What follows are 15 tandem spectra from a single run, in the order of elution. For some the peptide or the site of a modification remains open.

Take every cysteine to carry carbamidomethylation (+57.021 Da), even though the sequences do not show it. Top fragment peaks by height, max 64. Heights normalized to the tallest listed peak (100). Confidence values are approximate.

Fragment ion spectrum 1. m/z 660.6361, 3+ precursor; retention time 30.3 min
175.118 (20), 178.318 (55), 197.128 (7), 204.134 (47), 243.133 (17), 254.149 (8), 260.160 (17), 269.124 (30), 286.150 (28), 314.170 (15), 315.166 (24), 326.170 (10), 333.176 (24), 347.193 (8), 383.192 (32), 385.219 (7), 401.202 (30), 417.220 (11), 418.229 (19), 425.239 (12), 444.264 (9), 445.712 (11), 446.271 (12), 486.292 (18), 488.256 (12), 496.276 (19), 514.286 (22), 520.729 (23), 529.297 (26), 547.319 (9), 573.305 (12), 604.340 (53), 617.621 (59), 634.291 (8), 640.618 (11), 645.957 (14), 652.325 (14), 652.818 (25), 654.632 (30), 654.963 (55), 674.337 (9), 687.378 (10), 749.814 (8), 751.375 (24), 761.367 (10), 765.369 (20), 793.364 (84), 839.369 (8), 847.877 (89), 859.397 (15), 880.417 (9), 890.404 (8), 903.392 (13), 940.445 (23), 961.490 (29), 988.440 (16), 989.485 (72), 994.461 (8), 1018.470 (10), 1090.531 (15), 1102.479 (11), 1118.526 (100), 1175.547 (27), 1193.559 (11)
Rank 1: ERPVATGNDEQSWAQNR and a sodium ion in place of a proton (+21.982 Da), position not fixed by the fragments - fairly confident
Explained peaks: 847.877 = y15^2, 617.621 = y16^3, 654.963 = prec-17^3, 269.124 = b2-17, 654.632 = prec-18^3, 286.150 = b2, 520.729 = y8^2, 940.445 = b9, 175.118 = y1, 903.392 = b16^2, 488.256 = y4, 417.220 = y3, 761.367 = y6, 674.337 = y5, 839.369 = y15-17^2, 749.814 = y13^2

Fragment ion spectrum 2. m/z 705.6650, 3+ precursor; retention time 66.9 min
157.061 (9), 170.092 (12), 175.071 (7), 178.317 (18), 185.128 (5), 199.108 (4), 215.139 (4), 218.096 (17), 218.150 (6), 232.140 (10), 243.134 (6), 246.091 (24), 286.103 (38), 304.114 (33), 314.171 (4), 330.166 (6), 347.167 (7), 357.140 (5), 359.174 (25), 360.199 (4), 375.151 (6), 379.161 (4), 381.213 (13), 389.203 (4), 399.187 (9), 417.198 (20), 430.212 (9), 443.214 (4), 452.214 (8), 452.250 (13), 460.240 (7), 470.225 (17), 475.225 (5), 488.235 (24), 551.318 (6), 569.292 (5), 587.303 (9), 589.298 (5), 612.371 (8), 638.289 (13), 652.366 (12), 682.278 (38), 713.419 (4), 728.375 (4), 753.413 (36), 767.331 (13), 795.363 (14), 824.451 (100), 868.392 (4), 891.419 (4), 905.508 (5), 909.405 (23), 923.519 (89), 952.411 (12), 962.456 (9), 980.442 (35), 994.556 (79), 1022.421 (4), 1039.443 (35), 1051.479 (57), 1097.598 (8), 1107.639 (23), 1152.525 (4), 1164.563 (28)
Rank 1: YSQLVEGNAISGQEYDNAR via the M+1 peak - fairly confident
Bonds covered: 9 of 18; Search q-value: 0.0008; Residues the ladder does not order: Y1-Q3, L4-N8, G12-Q13, N17-R19
Explained peaks: 1039.443 = y9, 767.331 = y6, 638.289 = y5, 952.411 = y8, 962.456 = b9, 475.225 = y4, 360.199 = y3, 1152.525 = y10, 379.161 = b3, 1022.421 = y9-17, 891.419 = b8

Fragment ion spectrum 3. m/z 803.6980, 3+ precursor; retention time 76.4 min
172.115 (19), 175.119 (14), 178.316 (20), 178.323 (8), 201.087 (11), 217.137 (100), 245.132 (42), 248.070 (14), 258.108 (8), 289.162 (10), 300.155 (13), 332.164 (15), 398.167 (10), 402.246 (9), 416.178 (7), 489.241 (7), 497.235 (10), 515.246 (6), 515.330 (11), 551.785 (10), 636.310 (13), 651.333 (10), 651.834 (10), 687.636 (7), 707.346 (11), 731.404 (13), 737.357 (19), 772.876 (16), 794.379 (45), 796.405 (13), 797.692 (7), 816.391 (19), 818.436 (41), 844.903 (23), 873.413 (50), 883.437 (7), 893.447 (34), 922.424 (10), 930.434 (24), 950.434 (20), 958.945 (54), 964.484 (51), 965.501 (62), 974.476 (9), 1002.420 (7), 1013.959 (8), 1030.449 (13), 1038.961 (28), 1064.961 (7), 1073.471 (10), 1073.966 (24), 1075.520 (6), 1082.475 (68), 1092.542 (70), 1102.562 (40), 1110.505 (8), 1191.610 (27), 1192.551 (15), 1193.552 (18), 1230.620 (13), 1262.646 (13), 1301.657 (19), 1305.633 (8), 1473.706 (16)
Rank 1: MLSCGNGGSAGDAQHFSSELLNR via the M+1 peak - confident
Bonds covered: 19 of 22; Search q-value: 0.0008; Residues the ladder does not order: M1-L2, G11-D12, S18-E19
Explained peaks: 217.137 = a2, 1082.475 = y21^2, 965.501 = y8, 958.945 = y19^2, 873.413 = y17^2, 245.132 = b2, 818.436 = y7, 1102.562 = y9, 1038.961 = y20^2, 930.434 = y18^2, 1073.966 = y21-17^2, 844.903 = y16^2, 950.434 = y19-17^2, 737.357 = y13^2, 1301.657 = y11, 816.391 = y15^2, 1473.706 = y13, 772.876 = y14^2, 332.164 = b3, 248.070 = int. SC, 175.119 = y1, 1030.449 = y20-17^2, 1230.620 = y10, 731.404 = y6, 515.330 = y4, 1073.471 = y21-18^2, 651.834 = y11^2 M+1, 289.162 = y2, 651.333 = y11^2, 551.785 = y9^2, 402.246 = y3, 797.692 = prec-17^3

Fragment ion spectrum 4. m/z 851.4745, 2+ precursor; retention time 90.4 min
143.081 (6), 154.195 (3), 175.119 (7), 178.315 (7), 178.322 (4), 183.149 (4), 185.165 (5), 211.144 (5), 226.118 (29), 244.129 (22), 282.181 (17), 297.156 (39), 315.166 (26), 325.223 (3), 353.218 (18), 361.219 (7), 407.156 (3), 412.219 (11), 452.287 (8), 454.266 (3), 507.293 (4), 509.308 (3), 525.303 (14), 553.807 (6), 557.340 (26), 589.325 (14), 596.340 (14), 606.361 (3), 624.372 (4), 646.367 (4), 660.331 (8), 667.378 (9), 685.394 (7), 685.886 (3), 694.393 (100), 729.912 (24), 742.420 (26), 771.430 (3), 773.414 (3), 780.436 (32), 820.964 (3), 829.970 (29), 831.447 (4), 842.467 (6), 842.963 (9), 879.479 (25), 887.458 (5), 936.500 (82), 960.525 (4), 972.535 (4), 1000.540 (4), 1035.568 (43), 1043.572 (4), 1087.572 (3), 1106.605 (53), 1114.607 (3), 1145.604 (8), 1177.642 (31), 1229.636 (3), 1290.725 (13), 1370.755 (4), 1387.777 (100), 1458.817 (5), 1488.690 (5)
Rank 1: (+43.01)-VTAPLAAVGHGQPVSVR - fairly confident
Mass error: +1.3 ppm; Bonds covered: 14 of 16; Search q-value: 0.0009; Residues the ladder does not order: P13-V14, S15-V16
Explained peaks: 694.393 = y14^2, 1387.777 = y14, 936.500 = y9, 1106.605 = y11, 1035.568 = y10, 297.156 = b3-18, 780.436 = y16^2, 1177.642 = y12, 226.118 = b2-18, 742.420 = y7, 315.166 = b3, 557.340 = y5, 879.479 = y8, 729.912 = y15^2, 244.129 = b2, 353.218 = int. APLA, 282.181 = int. APL, 596.340 = b6, 525.303 = b5, 589.325 = y12^2, 1290.725 = y13, 412.219 = b4, 842.963 = prec-17^2, 667.378 = b7, 1145.604 = b12, 452.287 = int. PLAAV, 685.394 = y6, 361.219 = y3, 175.119 = y1, 553.807 = y11^2, 143.081 = b1, 842.467 = prec-18^2, 1458.817 = y15, 211.144 = int. PL, 1370.755 = y14-17, 183.149 = int. PL-28, 960.525 = b10, 507.293 = b5-18, 685.886 = y14-17^2, 771.430 = y16-18^2, 509.308 = int. PLAAVG

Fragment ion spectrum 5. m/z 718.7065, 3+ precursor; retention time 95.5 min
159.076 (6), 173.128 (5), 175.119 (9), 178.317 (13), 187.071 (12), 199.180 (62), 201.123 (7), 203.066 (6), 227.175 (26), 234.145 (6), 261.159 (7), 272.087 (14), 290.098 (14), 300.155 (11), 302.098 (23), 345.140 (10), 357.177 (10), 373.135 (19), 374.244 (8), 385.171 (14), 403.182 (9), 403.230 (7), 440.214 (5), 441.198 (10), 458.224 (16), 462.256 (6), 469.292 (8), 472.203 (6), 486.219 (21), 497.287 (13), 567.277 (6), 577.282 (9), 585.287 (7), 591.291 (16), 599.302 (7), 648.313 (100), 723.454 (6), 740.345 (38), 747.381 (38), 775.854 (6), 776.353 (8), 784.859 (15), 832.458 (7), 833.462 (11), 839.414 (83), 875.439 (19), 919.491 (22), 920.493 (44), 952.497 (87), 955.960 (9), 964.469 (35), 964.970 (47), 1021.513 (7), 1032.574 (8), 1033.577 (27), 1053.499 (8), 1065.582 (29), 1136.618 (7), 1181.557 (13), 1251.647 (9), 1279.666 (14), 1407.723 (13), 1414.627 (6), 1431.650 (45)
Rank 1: IIFLVHPDQSEQVGGMVER - confident
Mass error: +1.7 ppm; Bonds covered: 10 of 18; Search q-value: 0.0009; Residues the ladder does not order: L4-V5, P7-E11, G15-M16, V17-E18
Explained peaks: 648.313 = y6, 199.180 = a2, 964.970 = y17^2 M+1, 1431.650 = y13, 747.381 = y7, 964.469 = y17^2, 227.175 = b2, 875.439 = y8, 591.291 = y5, 784.859 = y14^2, 1279.666 = b11, 497.287 = int. FLVH, 1407.723 = b12, 357.177 = int. EQV, 345.140 = int. QSE, 175.119 = y1, 955.960 = y17-17^2, 374.244 = b3, 776.353 = y14-18^2 M+1, 403.230 = y3, 723.454 = b6, 775.854 = y14-18^2, 1414.627 = y13-17

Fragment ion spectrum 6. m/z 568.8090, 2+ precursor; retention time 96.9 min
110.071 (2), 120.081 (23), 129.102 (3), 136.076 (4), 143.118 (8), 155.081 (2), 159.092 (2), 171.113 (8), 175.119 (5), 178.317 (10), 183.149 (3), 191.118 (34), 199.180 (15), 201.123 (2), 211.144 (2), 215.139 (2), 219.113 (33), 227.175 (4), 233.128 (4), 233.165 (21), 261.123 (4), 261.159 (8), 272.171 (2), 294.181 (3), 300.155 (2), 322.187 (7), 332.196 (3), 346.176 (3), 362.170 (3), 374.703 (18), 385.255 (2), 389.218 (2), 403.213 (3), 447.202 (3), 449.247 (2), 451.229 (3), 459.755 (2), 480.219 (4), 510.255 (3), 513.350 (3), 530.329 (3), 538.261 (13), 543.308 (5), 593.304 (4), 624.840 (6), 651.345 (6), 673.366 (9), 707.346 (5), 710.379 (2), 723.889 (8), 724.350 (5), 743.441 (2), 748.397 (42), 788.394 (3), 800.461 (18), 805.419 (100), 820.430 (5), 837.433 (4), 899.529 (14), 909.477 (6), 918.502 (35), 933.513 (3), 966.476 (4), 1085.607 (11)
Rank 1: AFIGPLSEFR - confident
Mass error: +0.7 ppm; Bonds covered: 8 of 9; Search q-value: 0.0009; Residues the ladder does not order: A1-F2
Explained peaks: 805.419 = y7, 748.397 = y6, 918.502 = y8, 191.118 = a2, 219.113 = b2, 120.081 = imm. F, 233.165 = int. FI-28, 374.703 = y6^2, 538.261 = y4, 143.118 = int. IG-28, 261.159 = int. FI, 171.113 = int. IG, 322.187 = y2, 651.345 = y5, 175.119 = y1, 403.213 = y7^2, 788.394 = y7-17, 183.149 = int. PL-28, 451.229 = y3, 332.196 = b3, 389.218 = b4, 155.081 = int. GP, 211.144 = int. PL, 201.123 = int. LS, 459.755 = y8^2

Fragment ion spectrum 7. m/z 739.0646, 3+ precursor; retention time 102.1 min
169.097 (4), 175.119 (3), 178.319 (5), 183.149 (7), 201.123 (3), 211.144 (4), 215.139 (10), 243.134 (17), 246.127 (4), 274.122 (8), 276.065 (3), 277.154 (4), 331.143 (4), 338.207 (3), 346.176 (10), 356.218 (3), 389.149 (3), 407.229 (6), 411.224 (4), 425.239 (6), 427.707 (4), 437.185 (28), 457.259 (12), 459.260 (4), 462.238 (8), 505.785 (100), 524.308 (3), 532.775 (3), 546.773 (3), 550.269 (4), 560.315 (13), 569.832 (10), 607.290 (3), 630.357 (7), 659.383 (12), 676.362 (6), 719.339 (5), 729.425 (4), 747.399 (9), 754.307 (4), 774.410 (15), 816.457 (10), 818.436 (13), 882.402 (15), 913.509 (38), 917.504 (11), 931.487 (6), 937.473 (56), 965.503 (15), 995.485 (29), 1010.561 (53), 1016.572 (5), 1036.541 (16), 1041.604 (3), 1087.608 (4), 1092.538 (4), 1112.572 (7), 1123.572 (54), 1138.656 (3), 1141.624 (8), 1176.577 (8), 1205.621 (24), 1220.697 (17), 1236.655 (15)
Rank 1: KIADSM(+15.99)GYIPLPPSVVEQVR - confident
Mass error: +0.1 ppm; Bonds covered: 10 of 19; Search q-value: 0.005; Residues the ladder does not order: K1-G7, V16-V19
Explained peaks: 505.785 = y9^2, 1010.561 = y9, 913.509 = y8, 995.485 = b9, 1205.621 = b11, 1220.697 = y11, 882.402 = b8, 457.259 = y8^2, 816.457 = y7, 1141.624 = b11-64, 183.149 = int. IP-28, 630.357 = y5, 931.487 = b9-64, 719.339 = b7, 1092.538 = b10, 411.224 = b4-17, 277.154 = int. YI, 211.144 = int. IP, 729.425 = y6, 175.119 = y1, 546.773 = b10^2

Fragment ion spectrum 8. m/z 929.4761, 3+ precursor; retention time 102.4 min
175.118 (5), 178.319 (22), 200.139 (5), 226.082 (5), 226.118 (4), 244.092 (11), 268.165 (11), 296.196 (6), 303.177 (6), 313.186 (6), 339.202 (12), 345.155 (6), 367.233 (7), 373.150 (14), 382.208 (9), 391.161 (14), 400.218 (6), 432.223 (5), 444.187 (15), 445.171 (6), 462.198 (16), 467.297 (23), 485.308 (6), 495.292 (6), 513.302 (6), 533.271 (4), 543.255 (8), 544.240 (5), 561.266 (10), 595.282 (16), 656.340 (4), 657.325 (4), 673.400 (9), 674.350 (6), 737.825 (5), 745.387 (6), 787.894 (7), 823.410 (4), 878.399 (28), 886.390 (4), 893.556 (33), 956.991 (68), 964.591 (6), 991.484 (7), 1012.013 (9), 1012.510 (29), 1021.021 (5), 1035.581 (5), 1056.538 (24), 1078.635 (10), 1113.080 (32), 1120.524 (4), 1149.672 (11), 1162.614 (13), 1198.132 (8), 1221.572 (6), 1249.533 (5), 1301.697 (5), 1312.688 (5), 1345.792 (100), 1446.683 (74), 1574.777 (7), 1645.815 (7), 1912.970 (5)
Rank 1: ENFAVLAQPGIAKPQTELPADYEQR via the M+1 peak - confident
Bonds covered: 18 of 24; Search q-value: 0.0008; Residues the ladder does not order: E1-N2, P9-I11, P14-Q15, P19-D21
Explained peaks: 1446.683 = y12, 956.991 = y17^2, 1113.080 = y20^2, 1012.510 = y18-17^2, 878.399 = y7, 1056.538 = y19^2, 467.297 = int. PGIAK, 462.198 = b4, 595.282 = y4, 444.187 = b4-18, 391.161 = b3, 373.150 = b3-18, 1162.614 = y21^2, 339.202 = int. PGIA, 244.092 = b2, 268.165 = int. PGI, 561.266 = b5, 1012.013 = y18-18^2, 1198.132 = y22^2, 543.255 = b5-18, 991.484 = y8, 1645.815 = y14, 1574.777 = y13, 787.894 = y13^2, 1221.572 = y10, 313.186 = int. LAQ, 674.350 = b6, 303.177 = y2, 745.387 = b7, 445.171 = b4-17, 200.139 = int. AK, 175.118 = y1, 1021.021 = y18^2, 226.082 = b2-18, 1912.970 = y17, 432.223 = y3, 544.240 = b5-17, 657.325 = b6-17, 823.410 = y14^2, 1120.524 = y9, 656.340 = b6-18, 533.271 = a5, 226.118 = int. QP

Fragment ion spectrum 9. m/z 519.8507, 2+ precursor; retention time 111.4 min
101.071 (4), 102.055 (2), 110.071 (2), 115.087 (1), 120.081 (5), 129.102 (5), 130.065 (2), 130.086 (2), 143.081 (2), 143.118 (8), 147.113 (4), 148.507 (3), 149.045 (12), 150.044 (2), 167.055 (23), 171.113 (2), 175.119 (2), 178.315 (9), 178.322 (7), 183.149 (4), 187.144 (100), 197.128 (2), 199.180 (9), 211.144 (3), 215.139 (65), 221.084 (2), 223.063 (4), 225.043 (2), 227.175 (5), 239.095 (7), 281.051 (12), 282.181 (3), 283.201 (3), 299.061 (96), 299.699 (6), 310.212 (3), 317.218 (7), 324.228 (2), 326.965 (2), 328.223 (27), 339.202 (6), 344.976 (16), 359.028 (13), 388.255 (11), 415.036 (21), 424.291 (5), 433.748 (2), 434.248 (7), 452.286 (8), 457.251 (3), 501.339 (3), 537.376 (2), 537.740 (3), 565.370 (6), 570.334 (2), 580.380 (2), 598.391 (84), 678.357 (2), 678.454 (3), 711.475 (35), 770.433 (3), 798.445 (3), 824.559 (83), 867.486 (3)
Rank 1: TLLLPIAGLK - confident
Mass error: +1.9 ppm; Bonds covered: 7 of 9; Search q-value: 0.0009; Residues the ladder does not order: T1-L2, G8-L9
Explained peaks: 187.144 = a2, 598.391 = y6, 824.559 = y8, 215.139 = b2, 711.475 = y7, 328.223 = b3, 388.255 = y4, 199.180 = int. LL-28, 143.118 = int. GL-28, 452.286 = int. PIAGL, 317.218 = y3, 339.202 = int. PIAG, 299.699 = y6^2, 227.175 = int. LL, 129.102 = y1-18, 147.113 = y1, 183.149 = int. LP-28, 282.181 = int. PIA, 310.212 = b3-18, 501.339 = y5, 211.144 = int. LP, 171.113 = int. GL, 324.228 = int. LLP, 130.086 = y1-17, 197.128 = b2-18

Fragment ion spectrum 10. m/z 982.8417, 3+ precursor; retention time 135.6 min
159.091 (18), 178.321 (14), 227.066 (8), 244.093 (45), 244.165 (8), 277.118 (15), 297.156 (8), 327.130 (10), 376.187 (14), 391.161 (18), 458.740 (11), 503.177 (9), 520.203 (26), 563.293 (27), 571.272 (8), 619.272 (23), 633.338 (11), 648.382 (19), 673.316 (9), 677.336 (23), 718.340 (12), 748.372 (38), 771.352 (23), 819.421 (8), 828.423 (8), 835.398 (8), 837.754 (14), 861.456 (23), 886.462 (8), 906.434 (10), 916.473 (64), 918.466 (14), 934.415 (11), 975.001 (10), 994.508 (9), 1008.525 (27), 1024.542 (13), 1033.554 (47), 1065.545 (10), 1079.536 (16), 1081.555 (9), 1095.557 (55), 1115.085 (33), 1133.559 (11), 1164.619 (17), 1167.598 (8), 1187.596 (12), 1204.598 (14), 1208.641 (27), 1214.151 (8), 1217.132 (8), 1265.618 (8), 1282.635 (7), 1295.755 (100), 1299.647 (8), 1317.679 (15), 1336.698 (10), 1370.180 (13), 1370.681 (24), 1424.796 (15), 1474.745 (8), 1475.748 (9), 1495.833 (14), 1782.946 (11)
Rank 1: EKEITGLATLQ(+0.98)EAGPAQLSFLANPQYR - leaning; alternatively EKEITGLATLQEAGPAQLSFLANPQYR via the M+1 peak - doubtful
A deamidated peptide is hard to tell from a heavier isotope of the unmodified one.
Explained peaks under the best match: 1095.557 = y9, 748.372 = y6, 1208.641 = y10, 563.293 = y4, 1008.525 = y8, 861.456 = y7, 677.336 = y5, 1336.698 = y11, 297.156 = int. PAQ
Further peaks fit a co-eluting peptide: DQFEVVYPSVSAEAEPPVSVVDKVVEK, 3+, precursor 982.84. Ions: 244.093 = b2, 391.161 = b3, 520.203 = b4, 619.272 = b5, 718.340 = b6, 1295.755 = y12, 1424.796 = y13, 1495.833 = y14, 1782.946 = y17

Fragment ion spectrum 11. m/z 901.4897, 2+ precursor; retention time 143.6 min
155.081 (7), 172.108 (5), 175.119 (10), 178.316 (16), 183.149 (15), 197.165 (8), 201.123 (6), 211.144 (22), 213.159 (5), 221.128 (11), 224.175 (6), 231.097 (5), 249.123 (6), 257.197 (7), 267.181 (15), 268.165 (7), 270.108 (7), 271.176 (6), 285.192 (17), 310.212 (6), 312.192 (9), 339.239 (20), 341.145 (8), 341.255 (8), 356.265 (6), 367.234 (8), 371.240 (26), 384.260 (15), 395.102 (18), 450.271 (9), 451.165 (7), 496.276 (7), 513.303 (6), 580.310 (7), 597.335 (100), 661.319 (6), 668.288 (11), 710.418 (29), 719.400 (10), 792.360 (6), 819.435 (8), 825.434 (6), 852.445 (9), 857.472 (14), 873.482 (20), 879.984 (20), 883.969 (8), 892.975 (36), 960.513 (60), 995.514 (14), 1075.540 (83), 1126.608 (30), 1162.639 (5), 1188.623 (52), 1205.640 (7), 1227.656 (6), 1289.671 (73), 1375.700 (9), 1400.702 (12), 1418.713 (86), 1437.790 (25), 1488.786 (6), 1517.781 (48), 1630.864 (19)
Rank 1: (+43.01)-KLVETLDSYIPEPVR - fairly confident
Mass error: +1.5 ppm; Bonds covered: 12 of 14; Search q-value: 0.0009; Residues the ladder does not order: P11-E12, P13-V14
Explained peaks: 597.335 = y5, 1418.713 = y12, 1075.540 = y9, 1289.671 = y11, 960.513 = y8, 1188.623 = y10, 1517.781 = y13, 892.975 = prec-17^2, 710.418 = y6, 371.240 = y3, 211.144 = int. IP, 873.482 = y7, 1630.864 = y14, 285.192 = b2, 183.149 = int. IP-28, 267.181 = b2-18, 384.260 = b3, 1400.702 = y12-18, 175.119 = y1, 367.234 = b3-17, 580.310 = y5-17, 496.276 = b4-17, 268.165 = b2-17, 257.197 = a2, 1205.640 = b10, 513.303 = b4, 825.434 = b7-17, 356.265 = a3, 231.097 = int. ET, 213.159 = int. LV, 172.108 = b1

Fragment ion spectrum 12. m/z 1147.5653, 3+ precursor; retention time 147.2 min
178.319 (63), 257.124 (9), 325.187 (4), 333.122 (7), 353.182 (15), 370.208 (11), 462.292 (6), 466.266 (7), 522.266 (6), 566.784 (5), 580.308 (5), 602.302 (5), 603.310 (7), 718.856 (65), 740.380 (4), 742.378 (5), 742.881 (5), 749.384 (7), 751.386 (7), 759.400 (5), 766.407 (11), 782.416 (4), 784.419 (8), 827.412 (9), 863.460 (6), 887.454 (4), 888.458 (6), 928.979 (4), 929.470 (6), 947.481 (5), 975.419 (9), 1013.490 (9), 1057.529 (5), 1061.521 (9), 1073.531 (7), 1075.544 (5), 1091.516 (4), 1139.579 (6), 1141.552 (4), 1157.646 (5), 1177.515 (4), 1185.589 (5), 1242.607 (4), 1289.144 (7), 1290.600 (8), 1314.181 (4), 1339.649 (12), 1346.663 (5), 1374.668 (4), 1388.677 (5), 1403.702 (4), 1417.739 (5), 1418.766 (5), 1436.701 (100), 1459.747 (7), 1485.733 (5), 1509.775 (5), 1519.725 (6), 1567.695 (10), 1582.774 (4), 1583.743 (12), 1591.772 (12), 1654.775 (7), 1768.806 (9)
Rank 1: QQIIDSVYQGAGQLAVNAM(+15.99)PPTQWSYDTTIK via the M+1 peak - confident
Bonds covered: 17 of 30; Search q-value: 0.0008; Residues the ladder does not order: I4-V7, G10-Q13, L14-V16, Y26-D27, T28-K31
Explained peaks: 1436.701 = y12, 718.856 = y12^2, 353.182 = b3-17, 1583.743 = y13, 1339.649 = y11, 370.208 = b3, 766.407 = b7-18, 257.124 = b2, 1013.490 = y8, 827.412 = y7, 1768.806 = y15, 784.419 = b7, 466.266 = b4-17, 333.122 = int. NAM(+15.99), 1654.775 = y14, 462.292 = y4, 929.470 = b8-18, 580.308 = b5-18, 1388.677 = b13, 947.481 = b8, 1075.544 = b9, 1057.529 = b9-18, 1185.589 = b11-18, 740.380 = y6, 1242.607 = y10, 1141.552 = y9

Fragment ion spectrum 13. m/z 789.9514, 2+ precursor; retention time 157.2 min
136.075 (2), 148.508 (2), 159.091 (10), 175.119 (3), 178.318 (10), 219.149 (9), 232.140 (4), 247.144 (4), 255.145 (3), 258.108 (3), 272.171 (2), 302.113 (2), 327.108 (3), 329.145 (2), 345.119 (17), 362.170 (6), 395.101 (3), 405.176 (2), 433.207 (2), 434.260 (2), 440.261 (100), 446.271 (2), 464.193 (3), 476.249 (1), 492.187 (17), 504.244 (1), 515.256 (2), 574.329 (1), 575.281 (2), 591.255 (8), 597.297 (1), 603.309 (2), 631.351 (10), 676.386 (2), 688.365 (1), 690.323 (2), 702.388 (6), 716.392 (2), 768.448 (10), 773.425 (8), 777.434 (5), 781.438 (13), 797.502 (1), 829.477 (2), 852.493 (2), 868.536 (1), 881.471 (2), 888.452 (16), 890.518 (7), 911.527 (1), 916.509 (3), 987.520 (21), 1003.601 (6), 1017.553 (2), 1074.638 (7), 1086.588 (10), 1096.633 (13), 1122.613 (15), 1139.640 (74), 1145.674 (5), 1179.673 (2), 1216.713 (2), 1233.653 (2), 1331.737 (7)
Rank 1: (+43.01)-SLRDVIAILDPAPR - leaning
Explained peaks: 440.261 = y4, 1139.640 = b10, 1122.613 = b10-17, 781.438 = prec-17^2, 255.145 = y2-17, 175.119 = y1, 515.256 = b4, 1179.673 = y11, 852.493 = y8, 272.171 = y2, 597.297 = b5-17, 911.527 = b8

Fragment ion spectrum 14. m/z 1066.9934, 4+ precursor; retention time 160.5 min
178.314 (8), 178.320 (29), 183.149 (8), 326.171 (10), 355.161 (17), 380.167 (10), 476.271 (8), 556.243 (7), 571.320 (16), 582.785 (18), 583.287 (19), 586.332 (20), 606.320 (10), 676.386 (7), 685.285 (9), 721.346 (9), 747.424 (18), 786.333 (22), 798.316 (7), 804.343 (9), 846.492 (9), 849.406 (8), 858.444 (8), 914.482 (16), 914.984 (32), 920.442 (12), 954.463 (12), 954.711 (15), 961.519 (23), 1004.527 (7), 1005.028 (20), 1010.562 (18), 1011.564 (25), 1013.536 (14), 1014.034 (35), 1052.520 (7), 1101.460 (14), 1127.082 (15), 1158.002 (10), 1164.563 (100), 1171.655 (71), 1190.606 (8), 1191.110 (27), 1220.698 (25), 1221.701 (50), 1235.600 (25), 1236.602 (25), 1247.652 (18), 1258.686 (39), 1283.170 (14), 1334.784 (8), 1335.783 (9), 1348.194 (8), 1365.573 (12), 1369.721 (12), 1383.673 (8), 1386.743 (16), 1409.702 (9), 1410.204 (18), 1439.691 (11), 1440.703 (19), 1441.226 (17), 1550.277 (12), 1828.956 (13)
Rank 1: EPISM(+15.99)ETPIGDDEDSHLGDFIEDSTMQSPIDVATVESLK via the M+1 peak - fairly confident
Bonds covered: 11 of 38; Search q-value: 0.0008; Residues the ladder does not order: E1-T7, P8-F20, E22-M26, P29-I30, T34-V35, E36-K39
Explained peaks: 1171.655 = y11, 1258.686 = y12, 961.519 = y9, 786.333 = b7-18, 586.332 = y11^2, 747.424 = y7, 1386.743 = y13, 1101.460 = b20^2, 1369.721 = y13-17, 1158.002 = b21^2, 326.171 = int. PID, 685.285 = b6-18, 804.343 = b7, 846.492 = y8, 476.271 = y4, 676.386 = y6, 556.243 = b5-18

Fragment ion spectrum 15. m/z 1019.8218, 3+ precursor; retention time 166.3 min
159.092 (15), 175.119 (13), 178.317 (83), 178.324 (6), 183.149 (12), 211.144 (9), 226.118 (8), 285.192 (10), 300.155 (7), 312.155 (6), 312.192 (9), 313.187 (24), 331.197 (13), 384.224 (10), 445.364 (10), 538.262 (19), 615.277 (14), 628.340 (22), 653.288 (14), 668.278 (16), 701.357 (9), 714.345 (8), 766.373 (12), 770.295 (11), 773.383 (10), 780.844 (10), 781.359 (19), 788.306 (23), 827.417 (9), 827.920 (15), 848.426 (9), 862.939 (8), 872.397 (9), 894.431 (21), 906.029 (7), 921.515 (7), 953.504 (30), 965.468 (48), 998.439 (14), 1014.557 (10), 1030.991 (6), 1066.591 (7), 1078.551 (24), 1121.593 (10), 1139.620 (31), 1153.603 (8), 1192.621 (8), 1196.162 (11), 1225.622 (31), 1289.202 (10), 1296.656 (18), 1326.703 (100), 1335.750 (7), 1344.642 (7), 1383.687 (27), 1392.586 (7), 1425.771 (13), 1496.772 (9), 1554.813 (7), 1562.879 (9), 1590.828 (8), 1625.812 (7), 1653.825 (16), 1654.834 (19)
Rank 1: THMMDATPITFGQELSAFIAQLDYAER via the M+1 peak - fairly confident
Bonds covered: 14 of 26; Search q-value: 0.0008; Residues the ladder does not order: T1-T7, P8-I9, T10-Q13, Y24-E26
Explained peaks: 965.468 = y8, 1225.622 = y10, 1383.687 = y12, 313.187 = int. IAQ, 1078.551 = y9, 788.306 = b7, 894.431 = y7, 538.262 = y4, 1296.656 = y11, 653.288 = y5, 998.439 = b9, 175.119 = y1, 766.373 = y6, 770.295 = b7-18, 780.844 = b14^2, 312.192 = int. TPI, 1496.772 = y13, 1625.812 = y14

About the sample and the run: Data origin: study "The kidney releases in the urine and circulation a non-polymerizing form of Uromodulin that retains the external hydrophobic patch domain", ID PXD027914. The sample: organism: Homo sapiens; method: Orbitrap Fusion Lumos, trypsin digest, EThcD. Proteins were digested with trypsin. Fragmentation: HCD.